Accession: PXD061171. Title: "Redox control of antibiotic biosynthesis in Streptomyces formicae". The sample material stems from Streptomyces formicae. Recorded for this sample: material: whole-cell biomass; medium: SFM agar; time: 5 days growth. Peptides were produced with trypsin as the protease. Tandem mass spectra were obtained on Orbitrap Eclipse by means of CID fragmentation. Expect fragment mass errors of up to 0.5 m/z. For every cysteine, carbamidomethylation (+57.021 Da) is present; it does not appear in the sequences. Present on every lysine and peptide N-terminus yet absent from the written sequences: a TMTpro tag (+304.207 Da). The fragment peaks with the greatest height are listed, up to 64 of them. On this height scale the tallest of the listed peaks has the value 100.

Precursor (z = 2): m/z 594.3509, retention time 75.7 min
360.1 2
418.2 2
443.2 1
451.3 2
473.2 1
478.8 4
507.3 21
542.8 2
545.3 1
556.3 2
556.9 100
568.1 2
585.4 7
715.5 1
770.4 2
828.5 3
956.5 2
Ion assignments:
418.2 b(1)
507.3 b(8)(2+)
585.4 parent-H2O(2+)
828.5 b(5)
956.5 b(7)
Peptide matches:
  IPEAIGAGVG (confidence 90%)
Modifications: only the fixed ones
Mass error: -0.8 ppm
Bond coverage: 4 of 9
Species: Streptomyces formicae
Order taken from the database: P2-I5, G6-A7, V9-G10